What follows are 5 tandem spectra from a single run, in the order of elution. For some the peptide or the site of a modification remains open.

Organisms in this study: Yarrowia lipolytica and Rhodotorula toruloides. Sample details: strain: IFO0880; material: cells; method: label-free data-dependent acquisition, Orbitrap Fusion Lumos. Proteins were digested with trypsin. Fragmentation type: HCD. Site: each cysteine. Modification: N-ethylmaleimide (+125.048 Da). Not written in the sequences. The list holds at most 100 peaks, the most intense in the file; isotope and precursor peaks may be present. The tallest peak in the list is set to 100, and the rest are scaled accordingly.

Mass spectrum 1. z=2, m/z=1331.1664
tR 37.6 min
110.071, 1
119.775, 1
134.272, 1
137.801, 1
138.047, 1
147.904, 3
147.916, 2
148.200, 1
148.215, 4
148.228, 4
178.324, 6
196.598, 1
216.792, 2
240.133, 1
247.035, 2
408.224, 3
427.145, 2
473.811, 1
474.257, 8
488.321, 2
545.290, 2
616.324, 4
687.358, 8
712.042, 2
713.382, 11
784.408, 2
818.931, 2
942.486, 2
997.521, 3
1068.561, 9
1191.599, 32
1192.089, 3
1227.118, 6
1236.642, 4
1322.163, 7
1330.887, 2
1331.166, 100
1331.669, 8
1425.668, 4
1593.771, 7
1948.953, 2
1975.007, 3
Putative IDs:
  HAAPPAAAPAAAAPAPQQ[Deamidated]EGTAPAAPTEK - 45%
  HAAPPAAAPAAAAPAPQ[Deamidated]QEGTAPAAPTEK - 45%
The fragments leave the site open.
Peak assignments under the best match: p 2+ (1331.166) | y26 2+ (1191.599) | y7 (713.382) | b13 (1068.561) | p 2+ iso1 (1331.669) | y4 (474.257) | b8 (687.358) | y16 (1593.771) | p-H2O 2+ (1322.163) | y27 2+ (1227.118) | b7 (616.324) | y14 (1425.668) | b15 (1236.642) | b12 (997.521) | int. PPAAA (408.224) | b9 (784.408) | b6 (545.290) | b22 (1948.953) | y10 (942.486) | int. AAP (240.133) | H immonium (110.071)

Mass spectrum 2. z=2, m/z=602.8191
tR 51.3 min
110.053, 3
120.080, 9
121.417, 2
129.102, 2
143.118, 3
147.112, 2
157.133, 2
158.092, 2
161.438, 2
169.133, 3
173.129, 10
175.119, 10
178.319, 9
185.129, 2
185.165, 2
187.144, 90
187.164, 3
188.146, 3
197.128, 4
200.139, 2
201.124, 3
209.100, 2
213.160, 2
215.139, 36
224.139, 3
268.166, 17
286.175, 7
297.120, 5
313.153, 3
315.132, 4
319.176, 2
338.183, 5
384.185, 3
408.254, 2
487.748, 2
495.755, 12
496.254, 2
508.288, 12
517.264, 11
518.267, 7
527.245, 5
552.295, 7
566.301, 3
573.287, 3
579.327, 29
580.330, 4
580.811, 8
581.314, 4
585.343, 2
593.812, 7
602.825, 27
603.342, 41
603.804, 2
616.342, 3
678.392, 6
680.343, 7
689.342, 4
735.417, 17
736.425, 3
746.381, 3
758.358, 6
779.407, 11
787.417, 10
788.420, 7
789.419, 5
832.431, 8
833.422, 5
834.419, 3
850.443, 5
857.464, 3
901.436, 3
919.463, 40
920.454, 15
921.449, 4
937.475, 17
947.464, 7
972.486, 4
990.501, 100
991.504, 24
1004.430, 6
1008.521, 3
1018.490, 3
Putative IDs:
  TLAS[Dehydrated]DGVAGLYR - 80%
  TLASD[Dehydrated]GVAGLYR - 10%
The fragments leave the site open.
Peak assignments under the best match: y10 (990.501) | a2 (187.144) | y9 (919.463) | b2 (215.139) | y5 (579.327) | y10 iso1 (991.504) | y7 (735.417) | b3-H2O (268.166) | y10 2+ (495.755) | y4 (508.288) | y1 (175.119) | y8-H2O (832.431) | p-H2O 2+ (593.812) | y11 2+ (552.295) | b3 (286.175) | y6 (678.392) | b6 (527.245) | y8-NH3 (833.422) | y8 (850.443) | y2 (338.183) | y5 iso1 (580.330) | y10-H2O (972.486) | b2-H2O (197.128) | a2 iso1 (188.146) | y7 iso1 (736.425) | y8-NH3 iso1 (834.419) | y10 2+ iso1 (496.254) | int. LA (185.129) | int. LA-CO (157.133) | y1-NH3 (158.092)

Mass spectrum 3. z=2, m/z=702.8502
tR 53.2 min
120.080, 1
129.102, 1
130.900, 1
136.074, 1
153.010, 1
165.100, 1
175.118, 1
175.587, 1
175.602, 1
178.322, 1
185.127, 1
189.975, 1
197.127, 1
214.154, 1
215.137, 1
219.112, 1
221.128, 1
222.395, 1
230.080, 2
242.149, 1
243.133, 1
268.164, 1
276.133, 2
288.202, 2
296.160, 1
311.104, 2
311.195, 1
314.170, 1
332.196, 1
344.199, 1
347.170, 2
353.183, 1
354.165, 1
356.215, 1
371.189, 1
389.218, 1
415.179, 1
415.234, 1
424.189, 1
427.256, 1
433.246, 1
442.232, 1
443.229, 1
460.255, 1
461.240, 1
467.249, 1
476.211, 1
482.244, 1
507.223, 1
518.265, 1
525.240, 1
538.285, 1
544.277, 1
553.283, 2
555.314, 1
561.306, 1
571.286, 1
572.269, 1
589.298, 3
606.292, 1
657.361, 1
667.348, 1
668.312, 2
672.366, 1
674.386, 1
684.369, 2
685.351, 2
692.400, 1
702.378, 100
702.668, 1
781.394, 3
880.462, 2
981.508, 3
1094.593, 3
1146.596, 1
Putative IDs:
  YM[Oxidation]ITVIDAP[Oxidation]GHR - 45%
  YM[Oxidation]ITVIDAPGH[Oxidation]R - 25%
The fragments leave the site open.
Peak assignments under the best match: y10 (1094.593) | y7 (781.394) | y9 (981.508) | y5 (553.283) | y6 (668.312) | y8 (880.462) | b2 (311.104) | y1 (175.118) | b4-CH4SO (461.240) | y4 (482.244) | Y immonium (136.074) | b4-H2O (507.223) | b3 (424.189) | b4 (525.240) | b5-H2O (606.292)

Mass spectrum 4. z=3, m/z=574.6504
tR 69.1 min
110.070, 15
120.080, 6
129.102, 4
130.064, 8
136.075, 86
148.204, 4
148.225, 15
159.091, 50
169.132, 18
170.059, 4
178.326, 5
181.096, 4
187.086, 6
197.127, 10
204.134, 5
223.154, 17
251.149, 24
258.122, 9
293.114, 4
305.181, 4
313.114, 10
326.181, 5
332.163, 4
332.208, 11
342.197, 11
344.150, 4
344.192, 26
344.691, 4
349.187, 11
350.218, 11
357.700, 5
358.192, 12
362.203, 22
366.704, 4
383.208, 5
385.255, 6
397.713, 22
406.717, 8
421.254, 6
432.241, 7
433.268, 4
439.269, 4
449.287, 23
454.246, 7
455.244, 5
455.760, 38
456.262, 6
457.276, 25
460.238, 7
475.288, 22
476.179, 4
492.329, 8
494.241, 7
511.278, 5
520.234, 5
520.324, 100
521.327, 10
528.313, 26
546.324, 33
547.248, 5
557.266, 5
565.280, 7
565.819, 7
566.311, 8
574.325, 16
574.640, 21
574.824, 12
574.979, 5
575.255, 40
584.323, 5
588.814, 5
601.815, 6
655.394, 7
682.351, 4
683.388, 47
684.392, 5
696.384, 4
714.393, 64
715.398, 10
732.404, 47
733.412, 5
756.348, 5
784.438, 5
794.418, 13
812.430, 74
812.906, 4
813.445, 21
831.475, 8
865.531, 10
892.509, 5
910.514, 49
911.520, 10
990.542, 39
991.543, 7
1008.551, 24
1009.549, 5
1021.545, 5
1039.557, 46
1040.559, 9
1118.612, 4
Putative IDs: unknown

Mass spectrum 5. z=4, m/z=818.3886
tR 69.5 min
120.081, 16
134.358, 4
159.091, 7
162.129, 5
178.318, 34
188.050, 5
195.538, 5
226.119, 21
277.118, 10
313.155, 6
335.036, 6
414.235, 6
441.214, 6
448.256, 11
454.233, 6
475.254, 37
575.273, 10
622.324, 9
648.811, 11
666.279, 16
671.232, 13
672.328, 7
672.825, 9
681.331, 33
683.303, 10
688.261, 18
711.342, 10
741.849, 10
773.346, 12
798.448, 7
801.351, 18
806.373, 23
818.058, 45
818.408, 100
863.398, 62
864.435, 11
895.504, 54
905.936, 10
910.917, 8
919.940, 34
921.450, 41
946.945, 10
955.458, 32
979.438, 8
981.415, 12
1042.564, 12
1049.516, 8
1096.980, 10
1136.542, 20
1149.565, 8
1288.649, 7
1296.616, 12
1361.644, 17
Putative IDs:
  FN[Deamidated]GGGHINHTLFWENLAPQSQGGGQFPSSGK - 75%
  FNGGGHIN[Deamidated]HTLFWENLAPQSQGGGQFPSSGK - 5%
The fragments leave the site open.
Peak assignments under the best match: b15 2+ (863.398) | y10 (921.450) | y5 (475.254) | b16 2+ (919.940) | y14 2+ (681.331) | b17 2+ (955.458) | b14 2+ (806.373) | int. PQ (226.119) | y12 (1136.542) | y14 (1361.644) | F immonium (120.081) | b12 (1296.616) | b12 2+ (648.811) | y9 (864.435) | b11 2+ (575.273) | b17-NH3 2+ (946.945) | b13 2+ (741.849) | b6-H2O 2+ (277.118) | y14-NH3 2+ (672.825) | y6 (622.324) | b11 (1149.565) | b16-H2O 2+ (910.917) | y11 (1049.516) | y14-H2O 2+ (672.328) | W immonium (159.091) | int. PQSQ (441.214) | int. PQS (313.155)